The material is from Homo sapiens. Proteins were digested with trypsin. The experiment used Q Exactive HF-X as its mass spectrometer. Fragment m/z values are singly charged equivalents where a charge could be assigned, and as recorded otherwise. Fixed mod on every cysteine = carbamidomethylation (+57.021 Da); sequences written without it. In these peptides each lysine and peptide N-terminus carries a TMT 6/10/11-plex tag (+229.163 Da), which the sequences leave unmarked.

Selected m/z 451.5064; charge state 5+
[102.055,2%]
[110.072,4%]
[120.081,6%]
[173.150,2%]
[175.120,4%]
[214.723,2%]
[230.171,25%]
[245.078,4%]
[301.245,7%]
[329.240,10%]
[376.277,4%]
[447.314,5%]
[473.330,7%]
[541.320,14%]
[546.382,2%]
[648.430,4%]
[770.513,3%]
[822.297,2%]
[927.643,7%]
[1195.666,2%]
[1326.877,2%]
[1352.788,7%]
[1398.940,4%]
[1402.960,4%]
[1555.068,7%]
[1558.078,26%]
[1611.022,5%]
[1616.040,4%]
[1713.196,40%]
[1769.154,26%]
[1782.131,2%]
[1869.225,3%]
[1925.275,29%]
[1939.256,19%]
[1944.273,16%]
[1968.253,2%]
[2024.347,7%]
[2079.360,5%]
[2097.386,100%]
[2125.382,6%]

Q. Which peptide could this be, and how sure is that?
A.
#1 VPDAKKPKPK - high, 99%

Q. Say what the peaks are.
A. tag ion 230.171, a1+ 301.245, b1+ 329.240, y1+ 376.277, y2+ 473.330, b3+ 541.320, y4+ 927.643, b6+ 1326.877, y7+ 1713.196, y9+ 1925.275

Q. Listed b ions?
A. b1, b3 and b6.

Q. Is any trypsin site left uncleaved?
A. No cut occurred after K5, so the count is 1.

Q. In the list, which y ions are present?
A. y1, y2, y4, y7 and y9.